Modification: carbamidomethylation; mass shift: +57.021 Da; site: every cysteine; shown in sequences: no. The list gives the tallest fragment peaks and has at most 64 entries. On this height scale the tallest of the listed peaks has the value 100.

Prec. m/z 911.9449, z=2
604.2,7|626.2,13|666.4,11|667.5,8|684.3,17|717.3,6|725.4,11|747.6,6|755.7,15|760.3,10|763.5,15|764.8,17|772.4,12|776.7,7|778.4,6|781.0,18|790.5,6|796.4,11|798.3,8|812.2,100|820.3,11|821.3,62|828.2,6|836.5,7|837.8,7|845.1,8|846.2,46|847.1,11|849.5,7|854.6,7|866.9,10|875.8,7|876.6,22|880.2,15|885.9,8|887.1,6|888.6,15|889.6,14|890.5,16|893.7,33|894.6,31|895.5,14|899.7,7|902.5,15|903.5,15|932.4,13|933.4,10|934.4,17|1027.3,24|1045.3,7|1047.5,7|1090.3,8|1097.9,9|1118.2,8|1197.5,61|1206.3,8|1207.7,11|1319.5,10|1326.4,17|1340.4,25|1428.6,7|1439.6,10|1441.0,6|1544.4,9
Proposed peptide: VANVVTNDDVAVEDSLY
Confidence: 0.90
Modified residues: none
Formula: C78H123N19O31
Monoisotopic mass: 1821.8632 Da
Precursor mass error: +6.6 ppm
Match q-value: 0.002
From protein: phosphoenolpyruvate--glycerone phosphotransferase (dhaK_1, A0A1F2PKU9)
Organism: Acetobacterium wieringae
Cleavage: one end was not made by the enzyme
Matched peaks:
604.2,7 (?)|626.2,13 (y(5))|666.4,11 (?)|667.5,8 (?)|684.3,17 (?)|717.3,6 (?)|725.4,11 (y(6))|747.6,6 (?)|755.7,15 (?)|760.3,10 (?)|763.5,15 (?)|764.8,17 (?)|772.4,12 (?)|776.7,7 (?)|778.4,6 (y(7)-H2O)|781.0,18 (?)|790.5,6 (?)|796.4,11 (y(7))|798.3,8 (?)|812.2,100 (?)|820.3,11 (?)|821.3,62 (?)|828.2,6 (?)|836.5,7 (?)|837.8,7 (?)|845.1,8 (?)|846.2,46 (?)|847.1,11 (?)|849.5,7 (?)|854.6,7 (?)|866.9,10 (?)|875.8,7 (?)|876.6,22 (?)|880.2,15 (?)|885.9,8 (?)|887.1,6 (?)|888.6,15 (?)|889.6,14 (?)|890.5,16 (?)|893.7,33 (?)|894.6,31 (?)|895.5,14 (?)|899.7,7 (?)|902.5,15 (?)|903.5,15 (?)|932.4,13 (?)|933.4,10 (?)|934.4,17 (?)|1027.3,24 (b(10))|1045.3,7 (?)|1047.5,7 (?)|1090.3,8 (?)|1097.9,9 (?)|1118.2,8 (?)|1197.5,61 (b(12))|1206.3,8 (?)|1207.7,11 (?)|1319.5,10 (?)|1326.4,17 (b(13))|1340.4,25 (y(12))|1428.6,7 (?)|1439.6,10 (y(13))|1441.0,6 (?)|1544.4,9 (?)

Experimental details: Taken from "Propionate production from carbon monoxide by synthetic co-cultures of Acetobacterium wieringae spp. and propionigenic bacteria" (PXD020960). Species in the dataset: Acetobacterium wieringae and Anaerotignum neopropionicum DSM 3847. The study asks how a synthetic co-culture of the carboxydotrophic acetogen Acetobacterium wieringae strain JM and the propionigenic Anaerotignum neopropionicum converts carbon monoxide into propionate. Co-cultures grown on CO with acetate were sampled for proteomics at the acetogenic phase (day 4) and at later propionigenic phases (days 11 and 15); gel lanes were cut into slices and measured separately. Sample details: strain: Acetobacterium wieringae strain JM + Anaerotignum neopropionicum DSM 3847; material: cell pellet; treatment: carbon monoxide with 20 mM acetate; medium: basal medium with 1 mM formate, 0.1 g/L yeast extract, 20 mM acetate, CO/N2/CO2 (50:30:20) headspace; time: day 15; extract: SDS lysate, in-gel trypsin digest; fraction: gel slice 3. The peptides result from digestion with trypsin. MS/MS on LTQ Orbitrap, fragmentation by CID. Fragment m/z values are accurate only to about 0.5.